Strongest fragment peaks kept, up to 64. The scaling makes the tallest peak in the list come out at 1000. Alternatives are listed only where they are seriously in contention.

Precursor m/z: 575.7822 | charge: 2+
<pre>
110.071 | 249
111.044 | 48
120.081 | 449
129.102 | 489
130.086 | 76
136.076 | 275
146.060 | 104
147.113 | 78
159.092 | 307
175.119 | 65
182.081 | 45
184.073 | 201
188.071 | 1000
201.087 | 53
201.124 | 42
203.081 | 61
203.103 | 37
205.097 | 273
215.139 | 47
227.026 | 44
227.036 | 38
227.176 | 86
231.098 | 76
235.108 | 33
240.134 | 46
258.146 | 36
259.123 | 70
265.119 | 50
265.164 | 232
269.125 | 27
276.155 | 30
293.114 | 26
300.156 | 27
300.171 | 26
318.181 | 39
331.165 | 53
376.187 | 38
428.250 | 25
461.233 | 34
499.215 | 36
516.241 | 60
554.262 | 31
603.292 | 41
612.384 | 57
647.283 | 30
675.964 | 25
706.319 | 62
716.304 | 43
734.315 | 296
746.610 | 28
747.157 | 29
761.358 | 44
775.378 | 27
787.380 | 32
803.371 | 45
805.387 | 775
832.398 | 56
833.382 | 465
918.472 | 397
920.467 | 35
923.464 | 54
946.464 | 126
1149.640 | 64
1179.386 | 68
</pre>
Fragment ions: 159.092: immonium W, 203.103: a2, 205.097: y1, 231.098: b2, 300.171: y2-H2O, 318.181: y2, 499.215: b4-NH3, 516.241: b4, 647.283: b5, 706.319: a6, 716.304: b6-H2O, 734.315: b6, 805.387: a7, 833.382: b7, 918.472: a8, 920.467: y7, 946.464: b8
Candidate: TEERMSVIW [almost certain]
PTMs: none
Monoisotopic mass: 1149.5488 Da
Precursor error: +0.9 ppm
Share of listed intensity explained: 39%
Bond coverage: 6 of 8
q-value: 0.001
Precursor neutral mass: 1149.550 Da

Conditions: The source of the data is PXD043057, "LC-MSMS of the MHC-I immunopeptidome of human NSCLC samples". Origin (species): Homo sapiens. Sample conditions: material: lung tumor tissue; clinical group: non-small cell lung carcinoma; extract: MHC class I immunoprecipitation (W6/32), eluted peptides. No protease was used to prepare these peptides. The spectra were recorded on orbitrap.